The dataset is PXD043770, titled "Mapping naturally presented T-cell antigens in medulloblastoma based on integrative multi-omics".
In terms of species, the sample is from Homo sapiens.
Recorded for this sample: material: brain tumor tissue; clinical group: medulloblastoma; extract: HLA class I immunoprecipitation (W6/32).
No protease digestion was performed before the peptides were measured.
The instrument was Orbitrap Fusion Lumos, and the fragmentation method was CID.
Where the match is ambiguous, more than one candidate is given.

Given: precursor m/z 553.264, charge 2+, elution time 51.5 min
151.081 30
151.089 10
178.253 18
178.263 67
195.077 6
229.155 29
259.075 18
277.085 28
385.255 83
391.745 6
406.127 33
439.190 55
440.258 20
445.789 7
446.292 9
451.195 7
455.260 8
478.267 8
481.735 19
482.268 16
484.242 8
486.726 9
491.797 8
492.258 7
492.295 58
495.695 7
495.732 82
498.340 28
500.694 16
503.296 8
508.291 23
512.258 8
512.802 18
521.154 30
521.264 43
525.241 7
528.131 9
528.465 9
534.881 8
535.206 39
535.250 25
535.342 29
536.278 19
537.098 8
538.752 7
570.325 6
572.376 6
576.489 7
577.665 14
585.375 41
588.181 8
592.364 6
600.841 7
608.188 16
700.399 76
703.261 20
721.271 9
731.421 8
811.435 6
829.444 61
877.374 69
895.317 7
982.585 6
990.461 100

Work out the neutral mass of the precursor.
1104.513 Da, i.e. (m/z − 1.00728) × 2.

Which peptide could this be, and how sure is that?
M[Oxidation]EEDSIRLP
ID confidence: firm

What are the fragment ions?
229.155 y(2); 259.075 b(2)-H2O; 277.085 b(2); 385.255 y(3); 406.127 b(3); 439.190 b(7)²⁺; 486.726 b(8)-H2O²⁺; 495.732 b(8)²⁺; 498.340 y(4); 521.154 b(4); 521.264 prec-CH4SO²⁺; 585.375 y(5); 608.188 b(5); 700.399 y(6); 703.261 b(6)-H2O; 721.271 b(6); 811.435 y(7)-H2O; 829.444 y(7); 877.374 b(7); 990.461 b(8)

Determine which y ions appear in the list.
y2, y3, y4, y5, y6 and y7.

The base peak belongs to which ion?
The signal at m/z 990.461 is annotated b(8): the first 8 residues (MEEDSIRL), charge 1+.

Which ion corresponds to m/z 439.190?
m/z 439.190 is assigned as b(7)²⁺, that is, the first 7 residues (MEEDSIR), charge 2+.